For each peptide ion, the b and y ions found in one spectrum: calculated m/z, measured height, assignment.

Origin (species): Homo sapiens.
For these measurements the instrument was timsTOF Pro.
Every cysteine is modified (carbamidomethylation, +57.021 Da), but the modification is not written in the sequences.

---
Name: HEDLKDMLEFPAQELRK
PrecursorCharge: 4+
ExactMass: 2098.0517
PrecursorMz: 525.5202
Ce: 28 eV
peakList:
  - {mz: 267.109, intensity: 16, ion: "b2+"}
  - {mz: 303.214, intensity: 40, ion: "y2+"}
  - {mz: 369.674, intensity: 26, ion: "b6++"}
  - {mz: 382.136, intensity: 17, ion: "b3+"}
  - {mz: 416.298, intensity: 100, ion: "y3+"}
  - {mz: 421.248, intensity: 32, ion: "y7++"}
  - {mz: 435.195, intensity: 31, ion: "b7++"}
  - {mz: 491.737, intensity: 24, ion: "b8++"}
  - {mz: 494.782, intensity: 17, ion: "y8++"}
  - {mz: 495.220, intensity: 35, ion: "b4+"}
  - {mz: 545.341, intensity: 25, ion: "y4+"}
  - {mz: 556.258, intensity: 33, ion: "b9++"}
  - {mz: 623.315, intensity: 34, ion: "b5+"}
  - {mz: 629.792, intensity: 43, ion: "b10++"}
  - {mz: 673.399, intensity: 53, ion: "y5+"}
  - {mz: 678.319, intensity: 8, ion: "b11++"}
  - {mz: 738.342, intensity: 7, ion: "b6+"}
  - {mz: 744.436, intensity: 19, ion: "y6+"}
  - {mz: 841.489, intensity: 31, ion: "y7+"}
  - {mz: 869.382, intensity: 8, ion: "b7+"}
  - {mz: 1258.577, intensity: 9, ion: "b10+"}

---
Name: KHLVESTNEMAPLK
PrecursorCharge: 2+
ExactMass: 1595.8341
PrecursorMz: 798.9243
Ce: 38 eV
peakList:
  - {mz: 266.161, intensity: 41, ion: "b2+"}
  - {mz: 357.250, intensity: 23, ion: "y3+"}
  - {mz: 379.245, intensity: 27, ion: "b3+"}
  - {mz: 428.287, intensity: 44, ion: "y4+"}
  - {mz: 478.314, intensity: 30, ion: "b4+"}
  - {mz: 559.327, intensity: 10, ion: "y5+"}
  - {mz: 607.356, intensity: 41, ion: "b5+"}
  - {mz: 802.413, intensity: 49, ion: "y7+"}
  - {mz: 903.460, intensity: 45, ion: "y8+"}
  - {mz: 1038.521, intensity: 42, ion: "b9+"}
  - {mz: 1119.535, intensity: 56, ion: "y10+"}
  - {mz: 1169.562, intensity: 53, ion: "b10+"}
  - {mz: 1218.604, intensity: 36, ion: "y11+"}
  - {mz: 1450.736, intensity: 100, ion: "b13+"}
  - {mz: 1468.746, intensity: 10, ion: "y13+"}

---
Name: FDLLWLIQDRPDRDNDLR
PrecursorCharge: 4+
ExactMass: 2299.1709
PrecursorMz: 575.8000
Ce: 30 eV
peakList:
  - {mz: 263.103, intensity: 54, ion: "b2+"}
  - {mz: 288.203, intensity: 72, ion: "y2+"}
  - {mz: 376.187, intensity: 61, ion: "b3+"}
  - {mz: 489.271, intensity: 19, ion: "b4+"}
  - {mz: 517.273, intensity: 100, ion: "y4+"}
  - {mz: 578.794, intensity: 72, ion: "y9++"}
  - {mz: 675.350, intensity: 10, ion: "b5+"}
  - {mz: 700.337, intensity: 20, ion: "y11++"}
  - {mz: 756.879, intensity: 9, ion: "y12++"}
  - {mz: 756.896, intensity: 23, ion: "b12++"}
  - {mz: 813.421, intensity: 58, ion: "y13++"}
  - {mz: 906.461, intensity: 61, ion: "y14++"}
  - {mz: 963.003, intensity: 22, ion: "y15++"}

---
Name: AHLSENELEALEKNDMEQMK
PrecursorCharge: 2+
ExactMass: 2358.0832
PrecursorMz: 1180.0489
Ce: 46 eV
peakList:
  - {mz: 209.103, intensity: 88, ion: "b2+"}
  - {mz: 278.153, intensity: 67, ion: "y2+"}
  - {mz: 538.262, intensity: 45, ion: "b5+"}
  - {mz: 652.305, intensity: 45, ion: "b6+"}
  - {mz: 781.348, intensity: 100, ion: "b7+"}
  - {mz: 1023.460, intensity: 23, ion: "y8+"}

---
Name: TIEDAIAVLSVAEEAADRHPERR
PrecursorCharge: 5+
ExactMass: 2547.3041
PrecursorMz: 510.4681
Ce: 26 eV
peakList:
  - {mz: 425.741, intensity: 100, ion: "y6++"}
  - {mz: 459.209, intensity: 15, ion: "b4+"}
  - {mz: 518.773, intensity: 58, ion: "y8++"}
  - {mz: 530.246, intensity: 65, ion: "b5+"}
  - {mz: 554.292, intensity: 60, ion: "y9++"}
  - {mz: 618.813, intensity: 79, ion: "y10++"}
  - {mz: 683.335, intensity: 31, ion: "y11++"}
  - {mz: 714.367, intensity: 69, ion: "b7+"}
  - {mz: 718.853, intensity: 65, ion: "y12++"}
  - {mz: 811.903, intensity: 13, ion: "y14++"}
  - {mz: 868.445, intensity: 70, ion: "y15++"}

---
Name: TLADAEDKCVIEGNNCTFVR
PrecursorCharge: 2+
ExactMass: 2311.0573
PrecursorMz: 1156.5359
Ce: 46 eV
peakList:
  - {mz: 401.203, intensity: 53, ion: "b4+"}
  - {mz: 421.256, intensity: 53, ion: "y3+"}
  - {mz: 716.310, intensity: 44, ion: "b7+"}
  - {mz: 844.405, intensity: 100, ion: "b8+"}
  - {mz: 910.420, intensity: 83, ion: "y7+"}
  - {mz: 967.441, intensity: 35, ion: "y8+"}
  - {mz: 1096.484, intensity: 19, ion: "y9+"}
  - {mz: 1103.504, intensity: 15, ion: "b10+"}
  - {mz: 1209.568, intensity: 13, ion: "y10+"}
  - {mz: 1345.630, intensity: 31, ion: "b12+"}

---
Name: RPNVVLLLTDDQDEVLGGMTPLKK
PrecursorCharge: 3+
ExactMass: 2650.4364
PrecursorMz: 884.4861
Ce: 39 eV
peakList:
  - {mz: 234.140, intensity: 18, ion: "b4++"}
  - {mz: 254.161, intensity: 24, ion: "b2+"}
  - {mz: 275.208, intensity: 26, ion: "y2+"}
  - {mz: 368.204, intensity: 17, ion: "b3+"}
  - {mz: 388.292, intensity: 51, ion: "y3+"}
  - {mz: 396.758, intensity: 75, ion: "b7++"}
  - {mz: 416.241, intensity: 26, ion: "y8++"}
  - {mz: 453.300, intensity: 16, ion: "b8++"}
  - {mz: 472.784, intensity: 8, ion: "y9++"}
  - {mz: 485.345, intensity: 79, ion: "y4+"}
  - {mz: 503.824, intensity: 26, ion: "b9++"}
  - {mz: 522.318, intensity: 51, ion: "y10++"}
  - {mz: 561.338, intensity: 28, ion: "b10++"}
  - {mz: 566.341, intensity: 26, ion: "b5+"}
  - {mz: 586.392, intensity: 54, ion: "y5+"}
  - {mz: 586.839, intensity: 46, ion: "y11++"}
  - {mz: 618.851, intensity: 44, ion: "b11++"}
  - {mz: 644.352, intensity: 50, ion: "y12++"}
  - {mz: 679.425, intensity: 46, ion: "b6+"}
  - {mz: 682.880, intensity: 16, ion: "b12++"}
  - {mz: 708.382, intensity: 43, ion: "y13++"}
  - {mz: 717.433, intensity: 8, ion: "y6+"}
  - {mz: 740.394, intensity: 25, ion: "b13++"}
  - {mz: 765.895, intensity: 46, ion: "y14++"}
  - {mz: 774.454, intensity: 45, ion: "y7+"}
  - {mz: 792.509, intensity: 56, ion: "b7+"}
  - {mz: 804.915, intensity: 7, ion: "b14++"}
  - {mz: 831.476, intensity: 64, ion: "y8+"}
  - {mz: 854.449, intensity: 30, ion: "b15++"}
  - {mz: 873.933, intensity: 8, ion: "y16++"}
  - {mz: 905.593, intensity: 77, ion: "b8+"}
  - {mz: 910.991, intensity: 9, ion: "b16++"}
  - {mz: 930.475, intensity: 21, ion: "y17++"}
  - {mz: 939.502, intensity: 8, ion: "b17++"}
  - {mz: 944.560, intensity: 100, ion: "y9+"}
  - {mz: 968.013, intensity: 36, ion: "b18++"}
  - {mz: 1006.641, intensity: 18, ion: "b9+"}
  - {mz: 1043.559, intensity: 32, ion: "y19++"}
  - {mz: 1043.628, intensity: 29, ion: "y10+"}
  - {mz: 1084.057, intensity: 30, ion: "b20++"}
  - {mz: 1093.093, intensity: 17, ion: "y20++"}
  - {mz: 1121.668, intensity: 20, ion: "b10+"}
  - {mz: 1172.671, intensity: 9, ion: "y11+"}
  - {mz: 1236.695, intensity: 27, ion: "b11+"}
  - {mz: 1253.173, intensity: 19, ion: "b23++"}
  - {mz: 1287.698, intensity: 7, ion: "y12+"}

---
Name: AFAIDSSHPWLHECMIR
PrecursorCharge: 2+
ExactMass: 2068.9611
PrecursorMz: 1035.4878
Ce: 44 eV
peakList:
  - {mz: 579.274, intensity: 47, ion: "y4+"}
  - {mz: 829.384, intensity: 13, ion: "b8+"}
  - {mz: 845.376, intensity: 100, ion: "y6+"}
  - {mz: 926.437, intensity: 95, ion: "b9+"}
  - {mz: 1241.592, intensity: 32, ion: "y9+"}
  - {mz: 1362.659, intensity: 32, ion: "b12+"}
  - {mz: 1378.651, intensity: 40, ion: "y10+"}

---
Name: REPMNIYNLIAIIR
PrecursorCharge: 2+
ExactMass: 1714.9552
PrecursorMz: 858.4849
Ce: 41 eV
peakList:
  - {mz: 286.151, intensity: 100, ion: "b2+"}
  - {mz: 401.287, intensity: 88, ion: "y3+"}
  - {mz: 585.408, intensity: 15, ion: "y5+"}
  - {mz: 628.287, intensity: 34, ion: "b5+"}
  - {mz: 741.371, intensity: 55, ion: "b6+"}
  - {mz: 975.599, intensity: 14, ion: "y8+"}
  - {mz: 1018.477, intensity: 15, ion: "b8+"}
  - {mz: 1088.683, intensity: 32, ion: "y9+"}
  - {mz: 1541.851, intensity: 15, ion: "b13+"}

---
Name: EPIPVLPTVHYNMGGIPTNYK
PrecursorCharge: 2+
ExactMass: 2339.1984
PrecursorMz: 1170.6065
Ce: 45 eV
peakList:
  - {mz: 227.103, intensity: 95, ion: "b2+"}
  - {mz: 340.187, intensity: 29, ion: "b3+"}
  - {mz: 424.219, intensity: 48, ion: "y3+"}
  - {mz: 536.308, intensity: 41, ion: "b5+"}
  - {mz: 622.320, intensity: 100, ion: "y5+"}
  - {mz: 649.392, intensity: 43, ion: "b6+"}
  - {mz: 849.446, intensity: 36, ion: "y8+"}
  - {mz: 1257.593, intensity: 20, ion: "y11+"}
  - {mz: 1394.652, intensity: 98, ion: "y12+"}
  - {mz: 1605.809, intensity: 45, ion: "b15+"}

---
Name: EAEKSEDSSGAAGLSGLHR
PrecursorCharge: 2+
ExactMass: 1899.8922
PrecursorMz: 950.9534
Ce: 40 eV
peakList:
  - {mz: 330.130, intensity: 30, ion: "b3+"}
  - {mz: 545.257, intensity: 28, ion: "b5+"}
  - {mz: 569.315, intensity: 100, ion: "y5+"}
  - {mz: 682.399, intensity: 12, ion: "y6+"}
  - {mz: 739.421, intensity: 61, ion: "y7+"}
  - {mz: 789.326, intensity: 32, ion: "b7+"}
  - {mz: 810.458, intensity: 41, ion: "y8+"}
  - {mz: 1162.486, intensity: 43, ion: "b12+"}

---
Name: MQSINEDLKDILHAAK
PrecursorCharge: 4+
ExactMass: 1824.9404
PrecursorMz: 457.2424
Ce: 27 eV
peakList:
  - {mz: 218.150, intensity: 81, ion: "y2+"}
  - {mz: 260.106, intensity: 31, ion: "b2+"}
  - {mz: 289.187, intensity: 54, ion: "y3+"}
  - {mz: 347.138, intensity: 23, ion: "b3+"}
  - {mz: 426.246, intensity: 100, ion: "y4+"}
  - {mz: 448.272, intensity: 31, ion: "y8++"}
  - {mz: 460.222, intensity: 31, ion: "b4+"}
  - {mz: 504.814, intensity: 54, ion: "y9++"}
  - {mz: 539.330, intensity: 30, ion: "y5+"}
  - {mz: 562.327, intensity: 92, ion: "y10++"}
  - {mz: 574.265, intensity: 37, ion: "b5+"}
  - {mz: 626.848, intensity: 53, ion: "y11++"}
  - {mz: 644.316, intensity: 10, ion: "b11++"}
  - {mz: 652.414, intensity: 24, ion: "y6+"}
  - {mz: 683.870, intensity: 41, ion: "y12++"}
  - {mz: 767.441, intensity: 80, ion: "y7+"}
  - {mz: 895.536, intensity: 56, ion: "y8+"}
  - {mz: 1008.620, intensity: 22, ion: "y9+"}

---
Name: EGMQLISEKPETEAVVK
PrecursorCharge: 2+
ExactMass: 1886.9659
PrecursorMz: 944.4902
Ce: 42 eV
peakList:
  - {mz: 246.181, intensity: 100, ion: "y2+"}
  - {mz: 318.112, intensity: 86, ion: "b3+"}
  - {mz: 345.250, intensity: 67, ion: "y3+"}
  - {mz: 416.287, intensity: 16, ion: "y4+"}
  - {mz: 446.170, intensity: 87, ion: "b4+"}
  - {mz: 545.329, intensity: 19, ion: "y5+"}
  - {mz: 559.254, intensity: 73, ion: "b5+"}
  - {mz: 646.377, intensity: 59, ion: "y6+"}
  - {mz: 672.339, intensity: 80, ion: "b6+"}
  - {mz: 759.371, intensity: 14, ion: "b7+"}
  - {mz: 872.472, intensity: 82, ion: "y8+"}
  - {mz: 888.413, intensity: 13, ion: "b8+"}
  - {mz: 1000.567, intensity: 71, ion: "y9+"}
  - {mz: 1016.508, intensity: 13, ion: "b9+"}
  - {mz: 1129.610, intensity: 61, ion: "y10+"}
  - {mz: 1216.642, intensity: 56, ion: "y11+"}
  - {mz: 1242.604, intensity: 44, ion: "b11+"}
  - {mz: 1329.726, intensity: 18, ion: "y12+"}
  - {mz: 1543.731, intensity: 29, ion: "b14+"}
  - {mz: 1570.869, intensity: 14, ion: "y14+"}

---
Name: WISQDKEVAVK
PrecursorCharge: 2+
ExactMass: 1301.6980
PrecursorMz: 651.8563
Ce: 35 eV
peakList:
  - {mz: 246.181, intensity: 53, ion: "y2+"}
  - {mz: 300.171, intensity: 63, ion: "b2+"}
  - {mz: 317.218, intensity: 12, ion: "y3+"}
  - {mz: 387.203, intensity: 44, ion: "b3+"}
  - {mz: 416.287, intensity: 44, ion: "y4+"}
  - {mz: 545.329, intensity: 13, ion: "y5+"}
  - {mz: 673.424, intensity: 51, ion: "y6+"}
  - {mz: 758.383, intensity: 12, ion: "b6+"}
  - {mz: 788.451, intensity: 13, ion: "y7+"}
  - {mz: 887.426, intensity: 33, ion: "b7+"}
  - {mz: 916.510, intensity: 49, ion: "y8+"}
  - {mz: 986.494, intensity: 71, ion: "b8+"}
  - {mz: 1003.542, intensity: 71, ion: "y9+"}
  - {mz: 1057.531, intensity: 100, ion: "b9+"}
  - {mz: 1116.626, intensity: 29, ion: "y10+"}